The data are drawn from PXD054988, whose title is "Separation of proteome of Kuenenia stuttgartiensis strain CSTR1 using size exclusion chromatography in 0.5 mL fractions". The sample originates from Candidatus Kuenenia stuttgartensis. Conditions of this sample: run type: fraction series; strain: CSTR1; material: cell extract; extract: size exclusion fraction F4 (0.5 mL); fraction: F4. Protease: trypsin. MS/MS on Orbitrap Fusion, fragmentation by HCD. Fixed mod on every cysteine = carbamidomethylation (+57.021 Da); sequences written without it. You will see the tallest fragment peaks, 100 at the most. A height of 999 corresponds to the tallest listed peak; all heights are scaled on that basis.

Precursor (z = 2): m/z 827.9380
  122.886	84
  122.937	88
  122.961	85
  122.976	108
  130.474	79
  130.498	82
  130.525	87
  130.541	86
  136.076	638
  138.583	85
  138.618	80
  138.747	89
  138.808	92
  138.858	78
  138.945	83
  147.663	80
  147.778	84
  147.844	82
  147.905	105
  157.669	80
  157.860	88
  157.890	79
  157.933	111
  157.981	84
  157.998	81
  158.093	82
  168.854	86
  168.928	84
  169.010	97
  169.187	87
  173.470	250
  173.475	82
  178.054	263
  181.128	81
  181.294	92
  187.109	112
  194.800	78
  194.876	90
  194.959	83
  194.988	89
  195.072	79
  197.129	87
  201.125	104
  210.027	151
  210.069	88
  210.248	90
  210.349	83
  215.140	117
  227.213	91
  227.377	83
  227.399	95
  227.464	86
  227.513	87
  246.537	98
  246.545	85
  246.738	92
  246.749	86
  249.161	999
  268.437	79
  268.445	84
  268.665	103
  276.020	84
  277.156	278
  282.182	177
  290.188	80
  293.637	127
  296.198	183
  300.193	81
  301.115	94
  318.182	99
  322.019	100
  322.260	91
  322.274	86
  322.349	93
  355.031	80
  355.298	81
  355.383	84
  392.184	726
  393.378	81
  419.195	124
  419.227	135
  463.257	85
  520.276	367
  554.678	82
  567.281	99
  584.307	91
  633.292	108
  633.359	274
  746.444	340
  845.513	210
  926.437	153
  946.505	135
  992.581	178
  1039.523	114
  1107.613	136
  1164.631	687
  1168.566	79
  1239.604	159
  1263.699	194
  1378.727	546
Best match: YIDVGDFVIITNASK
Certainty: very strong, 99%
Could also be: -
Molecular formula: C76H119N17O24 | Monoisotopic mass: 1653.8614 Da | Matched intensity: 43% | Bonds covered: 10 of 14 | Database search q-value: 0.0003 | Termini: one end was not made by the enzyme | Order taken from the database: Y1-I2, N12-K15
Peak labels: a2 at 249.161, b3 at 392.184, y11 at 1164.631, immonium Y at 136.076, y13 at 1378.727, y5 at 520.276, y7 at 746.444, b2 at 277.156, y6 at 633.359, y8 at 845.513, y12 at 1263.699, y9 at 992.581, y10 at 1107.613, y4 at 419.227, internal VGDF at 419.195, internal IT at 215.140, internal IT-H2O at 197.129